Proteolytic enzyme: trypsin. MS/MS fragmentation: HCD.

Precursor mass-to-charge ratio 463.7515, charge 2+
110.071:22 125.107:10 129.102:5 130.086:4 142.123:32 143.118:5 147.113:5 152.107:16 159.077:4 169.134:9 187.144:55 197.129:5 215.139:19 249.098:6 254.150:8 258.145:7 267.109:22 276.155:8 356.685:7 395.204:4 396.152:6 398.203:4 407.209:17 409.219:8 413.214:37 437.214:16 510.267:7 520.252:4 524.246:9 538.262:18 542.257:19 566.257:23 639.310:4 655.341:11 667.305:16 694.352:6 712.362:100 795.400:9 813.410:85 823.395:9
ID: LTGLEHEK
ID confidence: firm, 99%
Monoisotopic mass: 925.4869 Da
Explained intensity: 76%
Backbone bonds with an ion: 7 of 7
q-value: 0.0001
Measured neutral mass: 925.488 Da
Peak annotations: {"imm H": 110.07, "y1-18": 129.10, "y1-17": 130.09, "y1": 147.11, "internal TG": 159.08, "a2": 187.14, "b2-18": 197.13, "b2": 215.14, "internal EH-18": 249.10, "b3-18": 254.15, "y2-18": 258.15, "internal EH": 267.11, "y2": 276.16, "y6^2+": 356.69, "y3-18": 395.20, "internal EHE": 396.15, "y7-18^2+": 398.20, "y7^2+": 407.21, "y3": 413.21, "internal GLEH": 437.21, "y4-18": 524.25, "y4": 542.26, "y5": 655.34, "y6-18": 694.35, "y6": 712.36, "y7-18": 795.40, "y7": 813.41}